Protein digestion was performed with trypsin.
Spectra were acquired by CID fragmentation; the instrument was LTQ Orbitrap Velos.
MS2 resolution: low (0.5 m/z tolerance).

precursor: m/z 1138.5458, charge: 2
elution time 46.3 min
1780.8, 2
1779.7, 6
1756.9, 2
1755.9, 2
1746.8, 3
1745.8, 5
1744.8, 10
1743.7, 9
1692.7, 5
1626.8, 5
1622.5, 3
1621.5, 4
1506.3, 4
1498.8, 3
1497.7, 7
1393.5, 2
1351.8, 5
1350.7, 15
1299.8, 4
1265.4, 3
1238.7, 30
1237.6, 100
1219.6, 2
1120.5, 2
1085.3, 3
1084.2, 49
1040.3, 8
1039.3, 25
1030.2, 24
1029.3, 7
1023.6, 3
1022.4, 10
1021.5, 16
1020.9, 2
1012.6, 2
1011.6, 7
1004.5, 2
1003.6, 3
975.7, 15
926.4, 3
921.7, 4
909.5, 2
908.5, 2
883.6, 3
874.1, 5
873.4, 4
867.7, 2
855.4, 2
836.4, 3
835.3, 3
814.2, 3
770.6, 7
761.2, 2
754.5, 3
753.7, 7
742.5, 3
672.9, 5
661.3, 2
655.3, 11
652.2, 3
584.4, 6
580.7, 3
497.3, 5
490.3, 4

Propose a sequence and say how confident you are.
1. YGQTAEEFLPEGALDASPQPR: confident

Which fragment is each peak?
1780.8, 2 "b17+i"
1779.7, 6 "b17"
1756.9, 2 "y16+i"
1755.9, 2 "y16"
1746.8, 3 "unassigned"
1745.8, 5 "unassigned"
1744.8, 10 "unassigned"
1743.7, 9 "unassigned"
1692.7, 5 "b16"
1626.8, 5 "y15"
1622.5, 3 "unassigned"
1621.5, 4 "unassigned"
1506.3, 4 "unassigned"
1498.8, 3 "y14+i"
1497.7, 7 "y14"
1393.5, 2 "b13"
1351.8, 5 "y13+i"
1350.7, 15 "y13"
1299.8, 4 "unassigned"
1265.4, 3 "b11"
1238.7, 30 "y12+i"
1237.6, 100 "y12"
1219.6, 2 "y12-H2O"
1120.5, 2 "unassigned"
1085.3, 3 "unassigned"
1084.2, 49 "unassigned"
1040.3, 8 "b9+i"
1039.3, 25 "b9"
1030.2, 24 "unassigned"
1029.3, 7 "unassigned"
1023.6, 3 "unassigned"
1022.4, 10 "unassigned"
1021.5, 16 "b9-H2O"
1020.9, 2 "unassigned"
1012.6, 2 "unassigned"
1011.6, 7 "unassigned"
1004.5, 2 "unassigned"
1003.6, 3 "unassigned"
975.7, 15 "unassigned"
926.4, 3 "b8"
921.7, 4 "unassigned"
909.5, 2 "unassigned"
908.5, 2 "b8-H2O"
883.6, 3 "y8"
874.1, 5 "unassigned"
873.4, 4 "unassigned"
867.7, 2 "unassigned"
855.4, 2 "unassigned"
836.4, 3 "unassigned"
835.3, 3 "unassigned"
814.2, 3 "unassigned"
770.6, 7 "unassigned"
761.2, 2 "b7-H2O"
754.5, 3 "unassigned"
753.7, 7 "unassigned"
742.5, 3 "unassigned"
672.9, 5 "unassigned"
661.3, 2 "unassigned"
655.3, 11 "y6"
652.2, 3 "unassigned"
584.4, 6 "y5"
580.7, 3 "unassigned"
497.3, 5 "y4"
490.3, 4 "unassigned"

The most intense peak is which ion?
m/z: 1237.6 | Ion: y12 | Description: the last 12 residues (PEGALDASPQPR), charge 1+